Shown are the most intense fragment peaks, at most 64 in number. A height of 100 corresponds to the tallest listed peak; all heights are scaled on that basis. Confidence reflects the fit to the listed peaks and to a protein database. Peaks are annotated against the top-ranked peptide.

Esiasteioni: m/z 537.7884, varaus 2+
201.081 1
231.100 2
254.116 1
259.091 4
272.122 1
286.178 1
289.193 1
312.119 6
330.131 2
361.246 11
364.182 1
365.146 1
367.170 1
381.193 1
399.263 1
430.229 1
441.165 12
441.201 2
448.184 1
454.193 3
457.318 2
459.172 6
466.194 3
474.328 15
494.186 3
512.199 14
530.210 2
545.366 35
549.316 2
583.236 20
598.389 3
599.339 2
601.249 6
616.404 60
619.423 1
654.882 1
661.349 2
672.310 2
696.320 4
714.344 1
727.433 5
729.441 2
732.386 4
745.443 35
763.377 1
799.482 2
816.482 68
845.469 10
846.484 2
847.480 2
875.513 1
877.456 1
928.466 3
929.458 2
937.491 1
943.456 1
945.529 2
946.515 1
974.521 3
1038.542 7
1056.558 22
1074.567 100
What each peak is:
a2 231.100
int AEA-18 254.116
b2 259.091
int AEA 272.122
b3-18 312.119
b3 330.131
y2 361.246
int ALK[hydroxyisobutyryl] 399.263
b4-18 441.165
b4 459.172
y3 474.328
b5-18 512.199
b5 530.210
y4 545.366
b6-18 583.236
b6 601.249
y5 616.404
b7-18 696.320
b7 714.344
y6-18 727.433
y6 745.443
y7 816.482
b8 928.466
y8 945.529
prec 1074.567
Rank 1: EEAEAALK[hydroxyisobutyryl]K
Assignment confidence: 0.90
Competing matches: none
Modifications: hydroxyisobutyrylation on K8
Explained intensity: 81%
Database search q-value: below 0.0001
From protein: Regulator of microtubule dynamics protein 3 (Rmdn3, Q3UJU9)
Location: 307-315
Taxon: Mus musculus
Observed mass: 1073.562 Da

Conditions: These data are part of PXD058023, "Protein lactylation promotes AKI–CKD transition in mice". Species: Mus musculus. Recorded for this sample: material: kidney. The peptides come from proteins digested with trypsin. Instrument used: timsTOF Pro. Fragment m/z values are singly charged equivalents where a charge could be assigned, and as recorded otherwise.